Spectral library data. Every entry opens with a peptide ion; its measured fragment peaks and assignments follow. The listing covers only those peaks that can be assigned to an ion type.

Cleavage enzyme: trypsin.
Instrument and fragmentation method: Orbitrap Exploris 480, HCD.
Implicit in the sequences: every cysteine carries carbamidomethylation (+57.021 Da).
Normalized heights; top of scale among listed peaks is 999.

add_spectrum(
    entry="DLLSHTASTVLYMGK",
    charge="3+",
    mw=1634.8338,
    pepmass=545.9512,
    peakList=[(129.10, 98, "y1-H2O"), (130.09, 39, "y1-NH3"), (136.08, 151, "imm Y"), (147.11, 76, "y1"), (186.12, 52, "y2-H2O"), (197.10, 19, "internal SH-CO"), (201.12, 999, "a2"), (204.13, 297, "y2"), (225.10, 112, "internal SH"), (229.12, 180, "b2"), (239.11, 31, "internal HT"), (249.16, 51, "internal LY-CO"), (277.15, 53, "internal LY"), (320.17, 39, "internal LSH-H2O"), (326.15, 26, "internal SHT"), (335.17, 251, "y3"), (338.18, 48, "internal LSH"), (376.22, 21, "internal VLY"), (439.23, 32, "internal LSHT"), (498.24, 268, "y4"), (566.29, 29, "b5"), (595.30, 61, "y11-H2O²⁺"), (604.31, 57, "y11²⁺"), (611.32, 255, "y5"), (638.83, 35, "y12-H2O²⁺"), (639.33, 35, "y12-H2O²⁺+i"), (647.83, 30, "y12²⁺"), (667.34, 53, "b6"), (695.36, 36, "y13-H2O²⁺"), (704.37, 36, "y13²⁺"), (710.39, 74, "y6"), (720.37, 37, "b7-H2O"), (738.37, 50, "b7"), (797.42, 38, "a8"), (807.40, 62, "b8-H2O"), (825.41, 28, "b8"), (898.47, 59, "y8"), (908.45, 81, "b9-H2O"), (926.45, 22, "b9"), (969.51, 75, "y9"), (1007.52, 32, "b10-H2O"), (1070.55, 91, "y10")]
)
Posterior probability: 99%